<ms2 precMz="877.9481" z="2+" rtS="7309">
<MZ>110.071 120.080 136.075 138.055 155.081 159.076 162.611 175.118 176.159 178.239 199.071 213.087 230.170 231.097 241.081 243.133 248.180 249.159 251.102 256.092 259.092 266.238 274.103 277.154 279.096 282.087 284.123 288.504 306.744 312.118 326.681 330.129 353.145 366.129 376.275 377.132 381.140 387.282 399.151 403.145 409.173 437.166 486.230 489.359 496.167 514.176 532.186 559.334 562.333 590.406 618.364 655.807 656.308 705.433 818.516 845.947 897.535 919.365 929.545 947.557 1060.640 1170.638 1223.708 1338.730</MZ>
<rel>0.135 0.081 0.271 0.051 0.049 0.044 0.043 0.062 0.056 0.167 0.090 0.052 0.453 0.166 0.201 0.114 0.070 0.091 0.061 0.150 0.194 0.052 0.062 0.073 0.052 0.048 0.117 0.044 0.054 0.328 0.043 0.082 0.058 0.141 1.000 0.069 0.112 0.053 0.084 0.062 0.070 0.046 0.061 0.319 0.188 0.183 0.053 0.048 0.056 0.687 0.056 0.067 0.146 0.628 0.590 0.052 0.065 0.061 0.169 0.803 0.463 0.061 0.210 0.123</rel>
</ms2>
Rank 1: EEASDYLELDTIK[TMT6plex]
Chance of being right: 99%
Mods: a TMT 6/10/11-plex tag on K13; Molecular formula: C74[13C]4H124N15[15N]O29; Calculated mass: 1753.8825 Da; Intensity explained: 77%; Cleavages seen: 11 of 12; From protein: Histidine kinase/HSP90-like ATPase domain-containing protein (HSP90B1, A0ABI7Y6C6); Location: 253-265; Measured neutral mass: 1753.882 Da; Residues whose order the peaks leave open: none
Fragment ions: 376.275 -> y1 | 947.557 -> y6 | 590.406 -> y3 | 705.433 -> y4 | 818.516 -> y5 | 1060.640 -> y7 | 230.170 -> whole tag | 312.118 -> b3-H2O | 489.359 -> y2 | 136.075 -> Y immonium | 1223.708 -> y8 | 241.081 -> b2-H2O | 259.092 -> b2 | 514.176 -> b5-H2O | 929.545 -> y6-H2O | 231.097 -> a2 | 256.092 -> int ASD-H2O | 366.129 -> int SDY | 1338.730 -> y9 | 243.133 -> int LE | 249.159 -> int YL-CO | 399.151 -> b4-H2O | 330.129 -> b3 | 277.154 -> int YL | 274.103 -> int ASD | 403.145 -> int EASD | 919.365 -> b8-H2O | 251.102 -> int DY-CO | 532.186 -> b5 | 279.096 -> int DY | 437.166 -> int ASDY | 159.076 -> int AS

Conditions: The material is from Felis catus. Tissue bead-beaten in RIPA, spiked with beta-lactoglobulin, reduced, alkylated, acetone precipitated, trypsin/Lys-C digested, TMT 6-plex labelled, pooled, RP and SCX cleaned; nanoLC-MS/MS on Orbitrap Fusion Lumos, three injections per TMT set. The sample: material: kidney cortex. The enzyme used for digestion was trypsin. The peptides were measured on Orbitrap Fusion Lumos.